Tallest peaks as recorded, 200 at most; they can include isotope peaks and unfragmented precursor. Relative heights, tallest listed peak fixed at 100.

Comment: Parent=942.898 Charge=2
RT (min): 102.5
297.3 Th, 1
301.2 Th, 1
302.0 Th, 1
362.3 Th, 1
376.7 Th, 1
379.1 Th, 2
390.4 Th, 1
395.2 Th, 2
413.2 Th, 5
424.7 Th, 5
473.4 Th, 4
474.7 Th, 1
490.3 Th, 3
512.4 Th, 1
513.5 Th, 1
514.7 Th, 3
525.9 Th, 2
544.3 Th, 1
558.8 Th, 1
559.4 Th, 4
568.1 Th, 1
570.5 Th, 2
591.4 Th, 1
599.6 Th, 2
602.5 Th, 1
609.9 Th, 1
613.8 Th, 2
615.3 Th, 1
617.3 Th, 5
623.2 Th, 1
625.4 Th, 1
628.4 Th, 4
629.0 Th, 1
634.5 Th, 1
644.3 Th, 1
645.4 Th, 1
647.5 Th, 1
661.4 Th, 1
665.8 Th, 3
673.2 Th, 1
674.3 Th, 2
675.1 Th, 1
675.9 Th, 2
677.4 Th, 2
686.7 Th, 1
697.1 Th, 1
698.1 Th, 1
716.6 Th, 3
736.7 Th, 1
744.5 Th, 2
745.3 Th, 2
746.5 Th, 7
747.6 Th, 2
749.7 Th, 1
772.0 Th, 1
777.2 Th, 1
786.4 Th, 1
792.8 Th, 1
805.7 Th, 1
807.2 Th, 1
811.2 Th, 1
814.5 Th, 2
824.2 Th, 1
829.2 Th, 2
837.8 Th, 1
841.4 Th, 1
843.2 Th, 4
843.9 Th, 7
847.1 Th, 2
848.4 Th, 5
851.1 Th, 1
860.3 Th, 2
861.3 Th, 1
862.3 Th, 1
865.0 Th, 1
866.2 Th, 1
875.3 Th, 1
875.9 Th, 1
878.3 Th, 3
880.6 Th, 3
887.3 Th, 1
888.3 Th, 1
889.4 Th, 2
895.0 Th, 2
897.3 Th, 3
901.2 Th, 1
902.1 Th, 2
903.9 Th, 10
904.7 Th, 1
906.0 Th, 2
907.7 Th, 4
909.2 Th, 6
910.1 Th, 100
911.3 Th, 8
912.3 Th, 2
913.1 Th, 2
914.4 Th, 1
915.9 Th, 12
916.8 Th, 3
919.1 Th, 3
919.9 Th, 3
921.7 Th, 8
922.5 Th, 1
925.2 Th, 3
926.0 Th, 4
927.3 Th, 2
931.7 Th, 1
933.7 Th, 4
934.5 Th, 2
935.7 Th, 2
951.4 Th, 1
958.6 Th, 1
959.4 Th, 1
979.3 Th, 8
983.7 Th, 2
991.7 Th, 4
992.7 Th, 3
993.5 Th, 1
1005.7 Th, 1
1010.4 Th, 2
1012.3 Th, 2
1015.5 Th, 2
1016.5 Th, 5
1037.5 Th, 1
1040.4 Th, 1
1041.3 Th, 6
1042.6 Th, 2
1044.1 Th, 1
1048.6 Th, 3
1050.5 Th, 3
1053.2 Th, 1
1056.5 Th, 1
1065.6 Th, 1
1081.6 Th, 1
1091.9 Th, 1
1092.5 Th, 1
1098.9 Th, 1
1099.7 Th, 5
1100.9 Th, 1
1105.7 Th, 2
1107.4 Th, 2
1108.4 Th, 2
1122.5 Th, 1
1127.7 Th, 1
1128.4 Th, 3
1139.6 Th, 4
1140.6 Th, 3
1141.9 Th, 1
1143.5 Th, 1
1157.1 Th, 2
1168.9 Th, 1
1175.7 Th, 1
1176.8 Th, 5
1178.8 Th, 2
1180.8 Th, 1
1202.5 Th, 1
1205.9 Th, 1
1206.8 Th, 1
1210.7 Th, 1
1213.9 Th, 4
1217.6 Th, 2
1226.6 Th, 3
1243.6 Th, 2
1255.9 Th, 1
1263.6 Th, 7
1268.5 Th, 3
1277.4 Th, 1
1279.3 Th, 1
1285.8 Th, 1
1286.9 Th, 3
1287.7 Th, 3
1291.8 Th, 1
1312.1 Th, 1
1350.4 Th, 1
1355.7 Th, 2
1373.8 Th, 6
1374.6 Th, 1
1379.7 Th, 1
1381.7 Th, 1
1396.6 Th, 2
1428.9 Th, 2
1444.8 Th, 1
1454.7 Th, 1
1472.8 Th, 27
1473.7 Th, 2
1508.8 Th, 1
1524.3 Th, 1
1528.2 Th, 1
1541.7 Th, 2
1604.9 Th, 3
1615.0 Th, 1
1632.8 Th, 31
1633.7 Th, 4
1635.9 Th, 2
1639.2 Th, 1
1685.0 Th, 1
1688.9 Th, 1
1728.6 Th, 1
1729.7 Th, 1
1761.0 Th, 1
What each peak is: y3 = 413.2, b3 = 617.3, y6 = 746.5, y6 iso1 = 747.6, b5 = 848.4, b6 = 979.3, y9 = 1108.4, b7 = 1139.6, b7 iso1 = 1140.6, b8 = 1226.6, y10 = 1268.5, b9 = 1373.8, b9 iso1 = 1374.6, y11 = 1396.6, b10 = 1472.8, b10 iso1 = 1473.7, b11 = 1632.8, b11 iso1 = 1633.7
Peptide candidates:
1. (tmt)-C(cam)VQC(cam)AMC(cam)SFVC(cam)PH, 99%
Formula: C74[13C]4H122N21[15N]O22S5
Calculated mass: 1883.7812 Da
Bonds covered: 10 of 12
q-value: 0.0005
Observed mass: 1883.781 Da

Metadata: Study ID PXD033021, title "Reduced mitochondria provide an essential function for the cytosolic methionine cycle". Species: Paratrimastix pyriformis. Sample details: material: cells; tmt channels: differential centrifugation subcellular fractions (LOPIT). The proteins were cleaved with trypsin. Fragmentation was carried out by CID, with Orbitrap Fusion as the instrument. Fragment masses are of low resolution, good to about 0.5 m/z.